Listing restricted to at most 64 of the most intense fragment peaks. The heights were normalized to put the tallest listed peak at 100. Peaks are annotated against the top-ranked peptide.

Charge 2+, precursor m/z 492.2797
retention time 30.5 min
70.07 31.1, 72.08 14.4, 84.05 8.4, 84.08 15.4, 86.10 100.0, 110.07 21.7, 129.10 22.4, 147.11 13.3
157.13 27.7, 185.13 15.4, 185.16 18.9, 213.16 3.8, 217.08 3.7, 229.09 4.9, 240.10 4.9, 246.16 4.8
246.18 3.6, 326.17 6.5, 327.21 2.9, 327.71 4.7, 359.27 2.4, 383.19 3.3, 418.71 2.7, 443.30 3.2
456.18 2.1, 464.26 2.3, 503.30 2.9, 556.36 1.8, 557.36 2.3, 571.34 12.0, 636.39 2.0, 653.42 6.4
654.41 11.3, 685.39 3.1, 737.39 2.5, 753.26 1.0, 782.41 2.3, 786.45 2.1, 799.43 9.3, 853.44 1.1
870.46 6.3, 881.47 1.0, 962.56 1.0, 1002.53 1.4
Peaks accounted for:
70.07,imm(P)
72.08,imm(V)
84.08,imm(K-17)
86.10,imm(L/I)
129.10,y(1)-18
147.11,y(1)
157.13,a(2)
185.13,b(2)
185.16,int(IV-28)
213.16,int(IV)
229.09,int(NN)
246.18,y(2)
326.17,int(PDI)
359.27,y(3)
571.34,y(5)
685.39,y(6)
782.41,y(7)-17
799.43,y(7)
853.44,y(8)-17
870.46,y(8)
Assignment: LANNPDIVK (99%)
Mods: none; Calculated monoisotopic mass: 982.5447 Da; Precursor error: +0.1 ppm; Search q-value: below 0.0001; Protein match: Exonuclease 1 (Exo1, Q9QZ11); Location: 244-252; Taxon: Mus musculus; Precursor neutral mass: 982.545 Da

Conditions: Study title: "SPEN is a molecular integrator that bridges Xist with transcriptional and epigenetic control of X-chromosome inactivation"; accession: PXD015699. Species of origin: Mus musculus. Experimental condition: material: nuclear extract; extract: GFP-trap immunoprecipitate. The peptides come from proteins digested with trypsin. Which instrument and fragmentation? Q Exactive HF-X and HCD.